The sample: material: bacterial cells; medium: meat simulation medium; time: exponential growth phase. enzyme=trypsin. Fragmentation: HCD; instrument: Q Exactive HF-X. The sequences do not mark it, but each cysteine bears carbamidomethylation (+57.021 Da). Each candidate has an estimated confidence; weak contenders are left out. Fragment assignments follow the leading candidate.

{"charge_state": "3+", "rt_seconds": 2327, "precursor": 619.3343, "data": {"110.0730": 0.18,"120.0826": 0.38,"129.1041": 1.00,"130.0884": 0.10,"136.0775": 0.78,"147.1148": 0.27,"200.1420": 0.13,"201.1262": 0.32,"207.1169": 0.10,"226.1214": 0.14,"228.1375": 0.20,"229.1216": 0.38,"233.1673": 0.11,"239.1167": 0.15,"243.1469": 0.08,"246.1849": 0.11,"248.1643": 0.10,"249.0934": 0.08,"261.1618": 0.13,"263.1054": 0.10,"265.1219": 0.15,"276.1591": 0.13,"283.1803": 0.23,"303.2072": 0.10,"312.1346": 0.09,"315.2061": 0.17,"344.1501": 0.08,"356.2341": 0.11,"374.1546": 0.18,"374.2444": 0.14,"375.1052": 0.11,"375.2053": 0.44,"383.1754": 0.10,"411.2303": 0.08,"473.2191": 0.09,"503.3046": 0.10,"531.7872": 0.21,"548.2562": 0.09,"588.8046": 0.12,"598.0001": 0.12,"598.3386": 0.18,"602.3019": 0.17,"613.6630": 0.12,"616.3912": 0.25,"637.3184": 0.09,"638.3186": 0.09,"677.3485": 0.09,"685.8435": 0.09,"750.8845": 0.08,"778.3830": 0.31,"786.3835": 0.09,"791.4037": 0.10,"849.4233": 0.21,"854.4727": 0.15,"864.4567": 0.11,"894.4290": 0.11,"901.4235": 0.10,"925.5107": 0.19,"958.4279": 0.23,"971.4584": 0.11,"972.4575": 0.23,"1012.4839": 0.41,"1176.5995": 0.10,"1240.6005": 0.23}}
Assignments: y1-H2O at 129.1041; immonium Y at 136.0775; int(NIF) at 375.2053; immonium F at 120.0826; y1 at 147.1148; b5 at 616.3912; y11 at 1240.6005; int(PGK) at 283.1803; y8 at 958.4279; precursor-CH4SO(3+)+i at 598.3386; b2-NH3 at 226.1214; precursor-CH4SO(3+) at 598.0001; precursor-NH3(3+) at 613.6630; y8-CH4SO at 894.4290; y15(2+) at 864.4567; b3 at 356.2341; y1-NH3 at 130.0884; y11-CH4SO at 1176.5995; b4 at 503.3046; y2 at 248.1643; y12(2+) at 677.3485; y6 at 786.3835; y13(2+) at 750.8845; y3 at 411.2303; b2 at 243.1469
Ranking:
1) KNIFIPGKGDVM[Oxidation]EYTK (99%)
PTMs: oxidation on M12
Matched intensity: 48%
Bonds covered: 10 of 15
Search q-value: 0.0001
Protein: Ribonuclease J (rnj, A0AAW9K6W0)
Residues: 408-423
Residues whose order the peaks leave open: P6-K8, G9-D10, V11-E13